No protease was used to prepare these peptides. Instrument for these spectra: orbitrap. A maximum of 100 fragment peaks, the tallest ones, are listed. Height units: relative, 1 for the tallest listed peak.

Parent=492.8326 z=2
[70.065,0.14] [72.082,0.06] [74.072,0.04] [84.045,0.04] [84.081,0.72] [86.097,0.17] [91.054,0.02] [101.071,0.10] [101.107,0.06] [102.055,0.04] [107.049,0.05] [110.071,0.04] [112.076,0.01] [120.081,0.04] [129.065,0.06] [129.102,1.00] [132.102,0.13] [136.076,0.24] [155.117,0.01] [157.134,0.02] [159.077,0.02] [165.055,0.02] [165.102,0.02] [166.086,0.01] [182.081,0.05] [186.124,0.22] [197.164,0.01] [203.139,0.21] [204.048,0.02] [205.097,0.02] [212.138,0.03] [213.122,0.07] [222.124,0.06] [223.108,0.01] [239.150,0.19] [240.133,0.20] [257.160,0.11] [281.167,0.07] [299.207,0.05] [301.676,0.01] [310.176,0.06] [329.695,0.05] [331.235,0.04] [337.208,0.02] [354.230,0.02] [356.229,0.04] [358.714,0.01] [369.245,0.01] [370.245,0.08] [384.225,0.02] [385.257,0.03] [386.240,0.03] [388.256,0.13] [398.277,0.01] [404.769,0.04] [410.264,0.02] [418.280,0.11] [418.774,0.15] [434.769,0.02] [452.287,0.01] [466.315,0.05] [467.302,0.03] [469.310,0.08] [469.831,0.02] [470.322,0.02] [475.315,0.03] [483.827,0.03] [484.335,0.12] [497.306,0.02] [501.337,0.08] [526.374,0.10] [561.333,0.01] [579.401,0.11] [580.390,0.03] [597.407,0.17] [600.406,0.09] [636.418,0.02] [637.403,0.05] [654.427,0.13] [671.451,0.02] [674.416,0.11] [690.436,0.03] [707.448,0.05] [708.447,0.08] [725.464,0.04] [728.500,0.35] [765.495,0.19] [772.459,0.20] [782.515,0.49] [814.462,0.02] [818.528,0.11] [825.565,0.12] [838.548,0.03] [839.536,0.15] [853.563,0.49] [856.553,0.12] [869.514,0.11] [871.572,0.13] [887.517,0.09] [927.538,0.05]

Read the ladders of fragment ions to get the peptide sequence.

The precursor has m/z 492.8326 and charge 2+, which gives a neutral mass of 983.651 Da.

From a start of water plus a proton (19.018), the y ions read from the C-terminal end:
y1 132.102: +113.084 = L/I
y2 203.139: +71.037 = A
y3 331.235: +128.096 = K
y4 388.256: +57.021 = G
y5 501.337: +113.081 = L/I
y6 600.406: +99.069 = V
y7 728.500: +128.094 = K
y8 856.553: +128.053 = Q
Beyond the last y ion, up to the whole peptide (MH+): 128.10 = K

From a start of one proton (1.007), the b ions read from the N-terminal end:
b2 257.160: +256.153 = a gap that may be K + Q (this step gives no order)
b3 385.257: +128.097 = K
b5 597.407: +212.150 = a gap that may be L/I + V (this step gives no order)
b6 654.427: +57.020 = G
b7 782.515: +128.088 = K
b8 853.563: +71.048 = A
From the last b ion up to MH+ less water: 113.08 = L/I

Assigned peptide KQKVLGKAL, theoretical mass 983.649 Da. These steps cannot tell L from I.

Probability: 99%
Annotated peaks: imm. V 72.082; imm. Q-17 84.045; imm. K-17 84.081; imm. L/I 86.097; imm. Q 101.071; a(1) 101.107; y(1) 132.102; internal-GK 186.124; y(2) 203.139; b(2)-18 239.150; b(2)-17 240.133; b(2) 257.160; b(5)^2+ 299.207; y(3) 331.235; internal-QKV 356.229; y(4)-18 370.245; b(3) 385.257; y(4) 388.256; internal-KVLG 398.277; b(8)-18^2+ 418.280; b(8)-17^2+ 418.774; b(4)-18 466.315; b(4)-17 467.302; internal-QKVL 469.310; precursor-18^2+ 483.827; y(5) 501.337; b(5)-18 579.401; b(5) 597.407; y(6) 600.406; b(6)-18 636.418; b(6)-17 637.403; b(6) 654.427; y(7) 728.500; b(7)-17 765.495; b(7) 782.515; a(8) 825.565; y(8)-17 839.536; b(8) 853.563; y(8) 856.553